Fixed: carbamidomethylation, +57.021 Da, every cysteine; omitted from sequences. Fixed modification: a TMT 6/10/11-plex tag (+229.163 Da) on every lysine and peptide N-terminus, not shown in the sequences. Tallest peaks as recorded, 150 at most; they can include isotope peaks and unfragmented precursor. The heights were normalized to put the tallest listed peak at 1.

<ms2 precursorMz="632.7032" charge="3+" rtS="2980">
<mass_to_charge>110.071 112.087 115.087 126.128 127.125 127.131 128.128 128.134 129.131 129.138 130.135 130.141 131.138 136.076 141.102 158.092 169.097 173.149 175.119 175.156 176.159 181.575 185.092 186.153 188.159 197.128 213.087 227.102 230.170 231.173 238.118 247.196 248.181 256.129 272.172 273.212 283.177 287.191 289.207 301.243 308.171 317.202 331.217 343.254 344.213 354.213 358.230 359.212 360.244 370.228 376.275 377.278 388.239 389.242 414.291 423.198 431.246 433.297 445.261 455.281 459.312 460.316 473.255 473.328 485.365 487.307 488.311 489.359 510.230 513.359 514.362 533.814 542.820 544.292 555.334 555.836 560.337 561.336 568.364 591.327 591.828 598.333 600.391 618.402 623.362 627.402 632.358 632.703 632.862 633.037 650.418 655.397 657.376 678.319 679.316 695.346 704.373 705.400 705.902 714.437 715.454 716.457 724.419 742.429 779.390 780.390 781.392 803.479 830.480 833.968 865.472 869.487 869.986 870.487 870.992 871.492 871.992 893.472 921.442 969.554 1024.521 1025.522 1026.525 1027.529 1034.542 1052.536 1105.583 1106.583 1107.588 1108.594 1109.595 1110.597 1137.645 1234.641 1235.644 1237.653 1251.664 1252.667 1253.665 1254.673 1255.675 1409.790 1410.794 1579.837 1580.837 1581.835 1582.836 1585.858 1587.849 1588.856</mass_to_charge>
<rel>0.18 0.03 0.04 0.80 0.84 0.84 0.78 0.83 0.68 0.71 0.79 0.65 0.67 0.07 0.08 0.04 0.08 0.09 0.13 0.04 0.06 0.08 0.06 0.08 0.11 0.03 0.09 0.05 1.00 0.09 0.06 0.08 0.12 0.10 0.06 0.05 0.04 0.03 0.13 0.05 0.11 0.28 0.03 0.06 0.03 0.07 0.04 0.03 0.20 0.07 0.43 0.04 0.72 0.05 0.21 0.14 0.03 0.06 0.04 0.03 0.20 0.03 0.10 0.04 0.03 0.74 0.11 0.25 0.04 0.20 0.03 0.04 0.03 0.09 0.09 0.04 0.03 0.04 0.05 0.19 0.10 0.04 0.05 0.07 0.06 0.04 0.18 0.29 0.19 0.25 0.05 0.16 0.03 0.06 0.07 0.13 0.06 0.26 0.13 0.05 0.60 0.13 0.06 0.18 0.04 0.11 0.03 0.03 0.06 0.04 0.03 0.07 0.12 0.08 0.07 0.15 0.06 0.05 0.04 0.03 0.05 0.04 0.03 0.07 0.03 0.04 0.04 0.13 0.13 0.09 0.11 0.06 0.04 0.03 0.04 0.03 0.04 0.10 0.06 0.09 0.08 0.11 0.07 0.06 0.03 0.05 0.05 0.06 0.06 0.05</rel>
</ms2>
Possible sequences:
1) SAVPASPARDPELK, 99%
PTMs: only the fixed ones
Molecular formula: C78[13C]8H144N20[15N]2O25
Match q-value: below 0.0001
Interpreted peaks: 376.275 y1, 489.359 y2, 618.402 y3, 715.454 y4, 358.230 y4^2+, 830.480 y5, 1409.790 y11, 705.400 y11^2+, 317.202 b1, 388.239 b2, 487.307 b3, 655.397 b5, 742.429 b6, 533.814 b9^2+, 591.327 b10^2+, 704.373 b12^2+, 600.391 y3-H2O, 969.554 y6-NH3, 1137.645 y8-NH3, 370.228 b2-H2O, 724.419 b6-H2O, 289.207 a1, 360.244 a2, 459.312 a3, 627.402 a5, 714.437 a6, 632.703 precursor^3+, 141.102 PA-CO internal, 169.097 PA internal, 185.092 SP internal, 197.128 VP internal, 213.087 DP internal, 227.102 PE internal, 238.118 PAS-H2O internal, 256.129 PAS internal, 112.087 imm. R-NH3, 230.170 cleaved tag, 126.128 reporter, 127.125 reporter, 127.131 reporter, 128.128 reporter, 128.134 reporter, 129.131 reporter, 129.138 reporter, 130.135 reporter, 130.141 reporter, 131.138 reporter, 231.173 cleaved tag M+1, 377.278 y1 M+1, 389.242 b2 M+1, 460.316 a3 M+1, 488.311 b3 M+1, 591.828 b10^2+ M+1, 633.037 precursor^3+ M+1, 705.902 y11^2+ M+1, 716.457 y4 M+1, 1410.794 y11 M+1

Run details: The biological source of the sample is Mus musculus. Conditions of this sample: strain: C57BL/6J background; material: hippocampus; time: postnatal day 20; extract: total proteome (phospho-enrichment flow-through), high-pH reversed-phase fraction; tmt mix: 5 control and 5 Ndr1/2 double knockout hippocampi; fraction: high-pH fraction 4. enzyme=trypsin. Mass spectrometer: Orbitrap Eclipse. Fragmentation method: HCD.